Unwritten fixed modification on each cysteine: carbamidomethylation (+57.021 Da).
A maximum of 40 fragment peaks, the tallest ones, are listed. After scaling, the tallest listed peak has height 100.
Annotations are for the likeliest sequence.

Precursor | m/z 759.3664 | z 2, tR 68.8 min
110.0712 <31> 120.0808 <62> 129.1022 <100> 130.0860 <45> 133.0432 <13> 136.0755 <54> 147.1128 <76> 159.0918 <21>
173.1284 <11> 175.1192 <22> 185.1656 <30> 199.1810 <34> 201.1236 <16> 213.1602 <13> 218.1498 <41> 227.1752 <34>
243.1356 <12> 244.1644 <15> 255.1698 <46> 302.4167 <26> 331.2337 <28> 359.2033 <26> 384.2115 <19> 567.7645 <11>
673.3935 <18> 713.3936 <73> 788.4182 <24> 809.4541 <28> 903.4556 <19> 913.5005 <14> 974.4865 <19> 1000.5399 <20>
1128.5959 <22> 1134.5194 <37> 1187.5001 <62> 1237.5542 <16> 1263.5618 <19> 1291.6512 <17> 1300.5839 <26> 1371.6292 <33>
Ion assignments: y1 +K at 147.1128, y2 +A at 218.1498, y3 +L at 331.2337, b9 at 1187.5001, b10 +L at 1300.5839, b11 +A at 1371.6292, y1-18 at 129.1022, y1-17 at 130.0860, y2-17 at 201.1236, imm. C(cam) at 133.0432
Potential peptides:
1. [Delta:H(2)C(2)]-QKQKDCEEDLAK	very low

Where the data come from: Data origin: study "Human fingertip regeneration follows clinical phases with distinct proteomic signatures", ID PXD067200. The origin of the sample is Homo sapiens. Recorded for this sample: material: wound fluid; clinical group: fingertip amputation wound; treatment: silicone finger cap. The protein sample was treated with trypsin for digestion. Source instrument: Q Exactive HF.